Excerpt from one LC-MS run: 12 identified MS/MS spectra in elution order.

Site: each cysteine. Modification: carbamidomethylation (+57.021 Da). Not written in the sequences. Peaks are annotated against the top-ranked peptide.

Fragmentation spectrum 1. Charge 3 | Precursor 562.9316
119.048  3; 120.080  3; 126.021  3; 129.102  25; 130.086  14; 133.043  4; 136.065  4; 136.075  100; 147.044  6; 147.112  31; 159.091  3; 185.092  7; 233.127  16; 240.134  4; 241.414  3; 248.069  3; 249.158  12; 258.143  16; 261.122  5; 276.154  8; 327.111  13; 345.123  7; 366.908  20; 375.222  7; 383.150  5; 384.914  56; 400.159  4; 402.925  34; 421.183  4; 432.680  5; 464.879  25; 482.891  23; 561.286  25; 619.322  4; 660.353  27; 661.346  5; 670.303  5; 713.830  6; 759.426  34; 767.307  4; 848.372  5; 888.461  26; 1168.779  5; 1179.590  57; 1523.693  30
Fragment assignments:
147.112 → y1+
276.154 → y2+
375.222 → y3+
561.286 → y5+
660.353 → y6+
759.426 → y7+
888.461 → y8+
1179.590 → y11+
713.830 → y13++
1523.693 → y14+
261.122 → b2+
400.159 → b7++
129.102 → y1-H2O+
130.086 → y1-NH3+
258.143 → y2-H2O+
233.127 → a2+
185.092 → int PS
248.069 → int SC
327.111 → int PSC-H2O
345.123 → int PSC
421.183 → int PGHE
133.043 → immonium C(cam)
136.075 → immonium Y
First choice: YPSCPGHEVVGEVEK [0.99]
Formula: C73H111N19O25S
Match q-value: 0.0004
Residues the ladder does not order: S3-C4, P5-H7, G11-E12

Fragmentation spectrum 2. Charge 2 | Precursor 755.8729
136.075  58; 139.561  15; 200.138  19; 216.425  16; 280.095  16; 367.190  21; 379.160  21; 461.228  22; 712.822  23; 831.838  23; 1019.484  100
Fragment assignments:
461.228 → y4+
1019.484 → y9+
379.160 → b3+
200.138 → y2-H2O+
136.075 → immonium Y
First choice: YTNITQSEINEAK [0.90]
Formula: C64H103N17O25
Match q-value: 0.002
Residues the ladder does not order: Y1-N3, T5-I9, N10-K13

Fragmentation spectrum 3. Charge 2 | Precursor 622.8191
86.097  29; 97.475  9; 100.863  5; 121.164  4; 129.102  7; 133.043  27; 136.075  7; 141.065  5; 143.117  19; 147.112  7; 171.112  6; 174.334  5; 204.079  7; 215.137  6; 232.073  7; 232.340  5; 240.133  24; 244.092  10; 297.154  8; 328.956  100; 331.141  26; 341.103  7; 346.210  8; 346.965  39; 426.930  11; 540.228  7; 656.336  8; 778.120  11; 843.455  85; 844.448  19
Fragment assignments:
147.112 → y1+
843.455 → y8+
171.112 → b2+
331.141 → b3+
129.102 → y1-H2O+
143.117 → a2+
240.133 → int APA
297.154 → int PAQ
86.097 → immonium L/I
133.043 → immonium C(cam)
First choice: GLCAPAQAESLK [0.90]
Formula: C52H89N15O18S
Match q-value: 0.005
Residues the ladder does not order: G1-L2, P5-L11

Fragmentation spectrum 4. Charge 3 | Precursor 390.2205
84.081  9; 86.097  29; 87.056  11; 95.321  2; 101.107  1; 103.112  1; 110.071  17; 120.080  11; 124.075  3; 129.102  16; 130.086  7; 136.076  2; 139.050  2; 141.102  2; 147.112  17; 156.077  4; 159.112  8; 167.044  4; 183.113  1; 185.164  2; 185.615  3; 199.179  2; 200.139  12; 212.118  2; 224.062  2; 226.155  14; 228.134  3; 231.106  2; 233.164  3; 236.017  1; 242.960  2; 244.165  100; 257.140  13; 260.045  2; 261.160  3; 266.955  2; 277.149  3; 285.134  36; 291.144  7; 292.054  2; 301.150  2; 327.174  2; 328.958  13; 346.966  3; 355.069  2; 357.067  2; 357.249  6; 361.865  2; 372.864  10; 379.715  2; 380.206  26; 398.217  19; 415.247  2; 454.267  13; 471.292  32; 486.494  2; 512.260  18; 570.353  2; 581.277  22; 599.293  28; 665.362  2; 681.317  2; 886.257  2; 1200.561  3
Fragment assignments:
147.112 → y1+
244.165 → y2+
357.249 → y3+
471.292 → y4+
285.134 → b2+
398.217 → b3+
512.260 → b4+
599.293 → b5+
129.102 → y1-H2O+
130.086 → y1-NH3+
226.155 → y2-H2O+
454.267 → y4-NH3+
380.206 → b3-H2O+
581.277 → b5-H2O+
291.144 → b5-H2O++
257.140 → a2+
200.139 → int LN-CO
228.134 → int LN
233.164 → int FL-CO
261.160 → int FL
301.150 → int NSV
84.081 → immonium K-NH3
86.097 → immonium L/I
87.056 → immonium N
101.107 → immonium K
110.071 → immonium H
120.080 → immonium F
First choice: HFLNSVNLPK [0.99]
Formula: C54H85N15O14
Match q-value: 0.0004
Residues the ladder does not order: H1-F2

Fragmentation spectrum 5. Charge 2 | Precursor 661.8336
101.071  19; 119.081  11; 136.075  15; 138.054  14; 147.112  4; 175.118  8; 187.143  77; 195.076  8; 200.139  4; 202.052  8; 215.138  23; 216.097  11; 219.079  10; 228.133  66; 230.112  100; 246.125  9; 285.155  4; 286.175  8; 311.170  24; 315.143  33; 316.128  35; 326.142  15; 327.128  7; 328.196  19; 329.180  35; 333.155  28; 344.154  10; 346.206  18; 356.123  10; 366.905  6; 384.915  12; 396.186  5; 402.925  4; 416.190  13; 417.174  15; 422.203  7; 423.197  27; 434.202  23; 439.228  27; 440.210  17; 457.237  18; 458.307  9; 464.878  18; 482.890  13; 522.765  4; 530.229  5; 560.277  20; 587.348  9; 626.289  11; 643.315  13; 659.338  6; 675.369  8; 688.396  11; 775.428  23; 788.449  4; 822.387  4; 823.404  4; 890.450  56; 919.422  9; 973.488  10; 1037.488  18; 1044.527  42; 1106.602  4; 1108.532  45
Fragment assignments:
175.118 → y1+
458.307 → y4+
587.348 → y5+
688.396 → y6+
775.428 → y7+
890.450 → y8+
1037.488 → y9+
1108.532 → y10+
215.138 → b2+
286.175 → b3+
973.488 → y9-CH4SO+
1044.527 → y10-CH4SO+
530.229 → b5-H2O+
187.143 → a2+
First choice: TIAM[+15.9949]DSTEGLIR [0.99]
Formula: C54H95N15O21S
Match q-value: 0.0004
Residues the ladder does not order: T1-I2, G9-I11

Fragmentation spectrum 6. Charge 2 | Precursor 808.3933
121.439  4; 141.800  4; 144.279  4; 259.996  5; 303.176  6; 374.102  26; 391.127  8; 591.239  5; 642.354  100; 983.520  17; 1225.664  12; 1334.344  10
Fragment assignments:
303.176 → y2+
642.354 → y5+
983.520 → y8+
1225.664 → y10+
391.127 → b3+
374.102 → b3-NH3+
First choice: QDM[+15.9949]LENNIPEIQR [0.90]
Formula: C66H110N20O25S
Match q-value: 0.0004
Residues the ladder does not order: Q1-M3, L4-E5, N6-I8, P9-I11, Q12-R13

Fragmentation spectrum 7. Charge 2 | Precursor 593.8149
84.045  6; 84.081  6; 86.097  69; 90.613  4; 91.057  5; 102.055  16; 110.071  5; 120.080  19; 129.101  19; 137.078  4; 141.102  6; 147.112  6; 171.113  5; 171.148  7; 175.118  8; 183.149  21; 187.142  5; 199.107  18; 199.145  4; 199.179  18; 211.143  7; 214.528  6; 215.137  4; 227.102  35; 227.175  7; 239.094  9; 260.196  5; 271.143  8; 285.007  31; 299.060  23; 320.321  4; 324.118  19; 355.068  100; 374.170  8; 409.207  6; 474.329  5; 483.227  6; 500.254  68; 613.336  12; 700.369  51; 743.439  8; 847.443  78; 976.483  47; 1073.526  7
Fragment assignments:
175.118 → y1+
500.254 → y4+
613.336 → y5+
700.369 → y6+
847.443 → y7+
976.483 → y8+
1073.526 → y9+
211.143 → b2+
483.227 → y4-NH3+
183.149 → a2+
199.107 → int PE-CO
227.102 → int PE
374.170 → int PEF
84.045 → immonium E-H2O
86.097 → immonium L/I
102.055 → immonium E
120.080 → immonium F
First choice: LPEFSIPNNR [0.99]
Formula: C53H83N15O16
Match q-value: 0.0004
Residues the ladder does not order: P7-N9

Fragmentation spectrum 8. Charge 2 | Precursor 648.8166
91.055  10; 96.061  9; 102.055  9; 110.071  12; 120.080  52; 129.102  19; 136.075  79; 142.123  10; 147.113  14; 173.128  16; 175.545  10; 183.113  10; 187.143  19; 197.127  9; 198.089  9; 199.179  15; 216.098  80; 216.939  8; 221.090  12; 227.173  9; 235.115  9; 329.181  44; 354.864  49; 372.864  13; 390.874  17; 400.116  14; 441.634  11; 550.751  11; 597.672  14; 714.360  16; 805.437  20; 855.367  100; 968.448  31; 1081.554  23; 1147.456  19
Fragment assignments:
147.113 → y1+
855.367 → y7+
968.448 → y8+
216.098 → b2+
329.181 → b3+
129.102 → y1-H2O+
198.089 → b2-H2O+
199.179 → int IL-CO
227.173 → int IL
120.080 → immonium F
First choice: TNILSQFCDAK [0.90]
Formula: C55H89N15O19S
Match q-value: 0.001
Residues the ladder does not order: T1-N2, S5-A10

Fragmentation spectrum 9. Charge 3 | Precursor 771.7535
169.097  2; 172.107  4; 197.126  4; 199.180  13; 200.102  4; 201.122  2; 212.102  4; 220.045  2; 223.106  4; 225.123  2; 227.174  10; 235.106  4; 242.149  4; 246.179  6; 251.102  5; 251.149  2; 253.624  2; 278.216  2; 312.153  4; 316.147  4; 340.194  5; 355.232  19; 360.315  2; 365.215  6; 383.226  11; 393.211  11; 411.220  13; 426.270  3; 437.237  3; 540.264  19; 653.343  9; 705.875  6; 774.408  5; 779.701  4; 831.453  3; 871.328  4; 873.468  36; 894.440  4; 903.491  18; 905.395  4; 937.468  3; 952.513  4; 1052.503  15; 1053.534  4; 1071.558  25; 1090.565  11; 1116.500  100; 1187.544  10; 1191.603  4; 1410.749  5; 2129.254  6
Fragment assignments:
246.179 → y2+
873.468 → y8+
437.237 → y8++
1071.558 → y10+
1410.749 → y13+
705.875 → y13++
774.408 → y14++
225.123 → b2+
312.153 → b3+
411.220 → b4+
540.264 → b5+
653.343 → b6+
903.491 → b8+
1053.534 → y10-H2O+
393.211 → b4-H2O+
197.126 → a2+
383.226 → a4+
316.147 → int SVE
340.194 → int PNK
First choice: [-17.0265]-QLSVELLHPNKPTPSQESVVK [0.99]
Formula: C103H169N27O33
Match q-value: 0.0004
Residues the ladder does not order: Q1-L2, P9-K11, P12-T13, P14-V19, V20-K21
Probably co-isolated: LIQAPNSYFM[+15.9949]DVK (2+), giving b2+ 227.174, b3+ 355.232, b4+ 426.270, y7+ 905.395, y9+ 1116.500

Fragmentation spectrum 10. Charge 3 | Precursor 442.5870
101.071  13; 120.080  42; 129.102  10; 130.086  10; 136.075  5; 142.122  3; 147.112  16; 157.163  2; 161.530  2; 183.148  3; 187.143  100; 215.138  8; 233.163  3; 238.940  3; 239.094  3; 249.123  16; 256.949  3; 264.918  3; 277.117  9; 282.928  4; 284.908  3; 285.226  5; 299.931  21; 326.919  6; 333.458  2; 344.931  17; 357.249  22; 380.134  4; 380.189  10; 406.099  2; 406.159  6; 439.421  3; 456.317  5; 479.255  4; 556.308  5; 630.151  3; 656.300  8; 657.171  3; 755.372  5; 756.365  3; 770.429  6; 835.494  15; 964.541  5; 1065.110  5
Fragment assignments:
147.112 → y1+
357.249 → y3+
456.317 → y4+
835.494 → y7+
964.541 → y8+
556.308 → y9++
215.138 → b2+
129.102 → y1-H2O+
130.086 → y1-NH3+
187.143 → a2+
249.123 → int FE-CO
277.117 → int FE
380.189 → int ELH
406.159 → int FEE
120.080 → immonium F
First choice: TIFEELHVPIK [0.99]
Formula: C63H100N14O17
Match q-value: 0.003
Residues the ladder does not order: T1-I2, E5-H7, P9-I10

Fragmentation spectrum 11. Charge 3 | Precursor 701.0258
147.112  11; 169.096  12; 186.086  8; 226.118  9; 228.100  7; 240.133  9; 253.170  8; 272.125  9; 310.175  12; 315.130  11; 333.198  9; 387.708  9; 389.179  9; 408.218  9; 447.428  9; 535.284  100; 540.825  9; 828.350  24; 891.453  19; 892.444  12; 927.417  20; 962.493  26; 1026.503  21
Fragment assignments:
147.112 → y1+
310.175 → y2+
535.284 → y4+
891.453 → y7+
962.493 → y8+
272.125 → b3+
828.350 → b9+
927.417 → b10+
186.086 → int GQ
226.118 → int PQ
315.130 → int ANE
389.179 → int PQY
First choice: DGVGDGQQAVVLANELPQYK [0.90]
Formula: C91H145N25O32
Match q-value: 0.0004
Residues the ladder does not order: D1-V3, G4-A9, V11-L12, N14-L16, P17-Q18

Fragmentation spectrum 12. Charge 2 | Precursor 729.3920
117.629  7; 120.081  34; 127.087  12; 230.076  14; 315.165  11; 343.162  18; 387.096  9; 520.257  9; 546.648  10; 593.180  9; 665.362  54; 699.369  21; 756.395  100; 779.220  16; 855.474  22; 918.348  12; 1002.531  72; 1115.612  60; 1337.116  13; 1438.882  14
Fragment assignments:
699.369 → y7+
756.395 → y8+
855.474 → y9+
1002.531 → y10+
1115.612 → y11+
230.076 → b2+
343.162 → b3+
315.165 → a3+
120.081 → immonium F
First choice: NDIIFVGPGADAIR [0.90]
Formula: C65H104N18O20
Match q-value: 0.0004
Residues the ladder does not order: N1-D2, P8-R14

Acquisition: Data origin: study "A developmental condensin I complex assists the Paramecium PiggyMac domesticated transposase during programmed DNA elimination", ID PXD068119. Species: Paramecium tetraurelia. The digestion used trypsin. MS used: timsTOF Pro 2.